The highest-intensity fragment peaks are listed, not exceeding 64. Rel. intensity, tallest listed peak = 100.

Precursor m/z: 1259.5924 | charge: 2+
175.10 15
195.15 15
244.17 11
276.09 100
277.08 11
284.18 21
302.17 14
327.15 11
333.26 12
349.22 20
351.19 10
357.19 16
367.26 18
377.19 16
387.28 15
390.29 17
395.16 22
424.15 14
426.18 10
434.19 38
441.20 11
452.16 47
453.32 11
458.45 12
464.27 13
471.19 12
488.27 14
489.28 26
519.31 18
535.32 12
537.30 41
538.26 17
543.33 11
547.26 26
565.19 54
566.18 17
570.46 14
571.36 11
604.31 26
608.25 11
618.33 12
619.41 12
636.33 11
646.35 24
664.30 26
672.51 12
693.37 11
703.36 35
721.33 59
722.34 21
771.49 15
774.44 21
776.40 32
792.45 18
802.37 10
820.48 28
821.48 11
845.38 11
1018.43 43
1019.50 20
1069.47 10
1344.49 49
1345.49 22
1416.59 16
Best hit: EGAHGLVGVPWAPGGDLEGC[Carbamidomethyl]APDTR (firm, 99%)
Monoisotopic mass: 2517.1707 Da
Precursor error: -0.2 ppm
Bond coverage: 12 of 24
Organism: Homo sapiens
Precursor neutral mass: 2517.170 Da
Marked peaks: y1 (175.10), y2 (276.09), y4 (488.27), y7 (776.40), y9 (1018.43), y13 (1344.49), b4 (395.16), b5 (452.16), b6 (565.19), b7 (664.30), b8 (721.33), b9 (820.48), y4-NH3 (471.19), b4-H2O (377.19), b5-H2O (434.19), b6-H2O (547.26), b7-H2O (646.35), b8-H2O (703.36), b9-H2O (802.37), a5 (424.15), a6 (537.30), a7 (636.33), a8 (693.37), a9 (792.45), b5 isotope (453.32), b6 isotope (566.18), b8 isotope (722.34), b9 isotope (821.48), y9 isotope (1019.50), y13 isotope (1345.49)

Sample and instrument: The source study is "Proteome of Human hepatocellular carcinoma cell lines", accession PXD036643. Origin (species): Homo sapiens. Sample conditions: run type: fraction series; strain: HCCLM3; material: cultured cells; health: hepatocellular carcinoma; medium: DMEM with 10% fetal bovine serum; extract: whole-cell lysate tryptic peptides, high-pH reversed-phase fractionated; fraction: 4. Proteins were cut into peptides with trypsin. Spectra were acquired by HCD fragmentation; the instrument was Q Exactive HF. Fragments were measured at unit resolution, so match them within 0.5 m/z.